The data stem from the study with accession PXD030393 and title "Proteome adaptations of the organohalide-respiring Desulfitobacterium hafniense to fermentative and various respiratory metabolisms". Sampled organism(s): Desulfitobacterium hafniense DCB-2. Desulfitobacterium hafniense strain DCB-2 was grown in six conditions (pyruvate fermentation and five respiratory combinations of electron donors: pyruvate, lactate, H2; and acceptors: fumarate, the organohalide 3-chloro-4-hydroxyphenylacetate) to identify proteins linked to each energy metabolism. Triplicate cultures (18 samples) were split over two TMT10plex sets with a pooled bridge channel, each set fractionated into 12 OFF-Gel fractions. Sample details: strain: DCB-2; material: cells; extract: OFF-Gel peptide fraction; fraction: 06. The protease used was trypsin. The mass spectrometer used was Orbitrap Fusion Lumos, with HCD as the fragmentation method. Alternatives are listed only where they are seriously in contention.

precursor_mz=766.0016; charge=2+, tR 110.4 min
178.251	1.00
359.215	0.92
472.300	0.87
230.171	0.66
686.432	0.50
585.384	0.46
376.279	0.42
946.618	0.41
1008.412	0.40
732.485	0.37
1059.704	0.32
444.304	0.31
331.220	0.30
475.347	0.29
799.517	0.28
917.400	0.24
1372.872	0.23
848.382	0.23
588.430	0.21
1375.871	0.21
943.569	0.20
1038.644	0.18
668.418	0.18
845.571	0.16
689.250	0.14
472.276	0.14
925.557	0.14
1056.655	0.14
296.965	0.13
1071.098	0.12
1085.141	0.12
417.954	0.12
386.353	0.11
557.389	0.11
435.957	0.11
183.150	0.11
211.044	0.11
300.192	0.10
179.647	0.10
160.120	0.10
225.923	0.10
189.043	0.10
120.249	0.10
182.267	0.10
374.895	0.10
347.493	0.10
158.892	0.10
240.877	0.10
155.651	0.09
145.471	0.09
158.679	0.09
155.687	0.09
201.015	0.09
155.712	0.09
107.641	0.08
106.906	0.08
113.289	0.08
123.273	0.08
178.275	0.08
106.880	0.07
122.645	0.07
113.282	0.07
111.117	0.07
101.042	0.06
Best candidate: (+229.16)-ELITLGSLVK(+229.16)
Confidence: 0.99
Could also be: none
Mods: a TMT 6/10/11-plex tag on the N-terminus and a TMT 6/10/11-plex tag on K10; Chemical formula: C65[13C]8H129N13[15N]2O19; Monoisotopic mass: 1529.9798 Da; Precursor error: +5.8 ppm; Explained intensity: 57%; Protein's organism: Desulfitobacterium hafniense; Stretches of unproven order: G6-S7
Peak assignments: [(359.215, "b1"), (472.300, "b2"), (230.171, "tag ion"), (686.432, "b4"), (585.384, "b3"), (376.279, "y1"), (946.618, "y7"), (732.485, "y5"), (1059.704, "y8"), (444.304, "a2"), (331.220, "a1"), (475.347, "y2"), (799.517, "b5"), (588.430, "y3"), (943.569, "b7"), (1038.644, "b8-H2O"), (668.418, "b4-H2O"), (845.571, "y6"), (925.557, "b7-H2O"), (1056.655, "b8"), (557.389, "a3"), (300.192, "internal SLV")]